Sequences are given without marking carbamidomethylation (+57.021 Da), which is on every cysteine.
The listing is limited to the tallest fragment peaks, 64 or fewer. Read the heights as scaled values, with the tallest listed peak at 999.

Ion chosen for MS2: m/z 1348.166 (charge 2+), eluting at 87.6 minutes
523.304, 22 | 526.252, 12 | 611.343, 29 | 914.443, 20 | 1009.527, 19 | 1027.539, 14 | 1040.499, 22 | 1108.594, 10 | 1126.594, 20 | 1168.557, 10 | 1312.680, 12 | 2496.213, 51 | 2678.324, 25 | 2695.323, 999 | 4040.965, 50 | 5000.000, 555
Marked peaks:
1040.50 y10
1168.56 y11 +Q
611.34 b6
914.44 b9 +DST
1027.54 b10 +I
1126.59 b11 +V
1009.53 b10-H2O
1108.59 b11-H2O
2695.32 parent
Assignment: LSPEAIDSTIVGNVMQSSSDAAYIAR
Assignment confidence: about even
Measured neutral mass: 2694.317 Da

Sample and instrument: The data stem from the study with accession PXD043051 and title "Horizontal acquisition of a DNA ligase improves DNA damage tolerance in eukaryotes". Derived from Adineta vaga. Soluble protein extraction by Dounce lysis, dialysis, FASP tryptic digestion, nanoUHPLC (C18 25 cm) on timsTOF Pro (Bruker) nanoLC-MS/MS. Recorded for this sample: material: whole animal soluble protein extract. Enzyme: trypsin. Instrument of acquisition: timsTOF Pro.